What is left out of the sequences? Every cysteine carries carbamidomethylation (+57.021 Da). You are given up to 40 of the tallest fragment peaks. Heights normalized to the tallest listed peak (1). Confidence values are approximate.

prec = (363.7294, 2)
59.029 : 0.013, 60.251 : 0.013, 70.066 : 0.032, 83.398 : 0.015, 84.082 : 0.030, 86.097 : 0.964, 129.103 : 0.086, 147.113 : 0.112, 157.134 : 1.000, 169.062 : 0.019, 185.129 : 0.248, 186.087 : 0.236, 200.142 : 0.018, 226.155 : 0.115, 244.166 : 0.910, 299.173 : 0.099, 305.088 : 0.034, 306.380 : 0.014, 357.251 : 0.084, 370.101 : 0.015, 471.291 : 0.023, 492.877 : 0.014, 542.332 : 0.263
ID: ALANLPK
Confidence: very strong
PTMs: none
Calculated monoisotopic mass: 725.4436 Da
Precursor error: +0.9 ppm
Bonds covered: 5 of 6
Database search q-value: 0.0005
From protein: adenosine kinase (SMACR_08849, A0A8S8ZX77)
Species: Sordaria macrospora
Measured neutral mass: 725.444 Da
Residues whose order the peaks leave open: A1-L2
Interpreted peaks:
59.029 : 0.013 unknown, 60.251 : 0.013 unknown, 70.066 : 0.032 Imm-P, 83.398 : 0.015 unknown, 84.082 : 0.030 Imm-K-NH3, 86.097 : 0.964 Imm-L/I, 129.103 : 0.086 y1-H2O, 147.113 : 0.112 y1, 157.134 : 1.000 a2, 169.062 : 0.019 unknown, 185.129 : 0.248 b2, 186.087 : 0.236 AN internal, 200.142 : 0.018 unknown, 226.155 : 0.115 y2-H2O, 244.166 : 0.910 y2, 299.173 : 0.099 LAN internal, 305.088 : 0.034 unknown, 306.380 : 0.014 unknown, 357.251 : 0.084 y3, 370.101 : 0.015 unknown, 471.291 : 0.023 y4, 492.877 : 0.014 unknown, 542.332 : 0.263 y5

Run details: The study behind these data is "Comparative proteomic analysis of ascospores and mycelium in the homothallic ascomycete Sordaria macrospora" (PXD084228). Organism of origin: Sordaria macrospora. Sample conditions: genotype: wild type; medium: SWG medium. Proteolytic enzyme: trypsin. MS2 spectra: HCD, acquired on Q Exactive HF.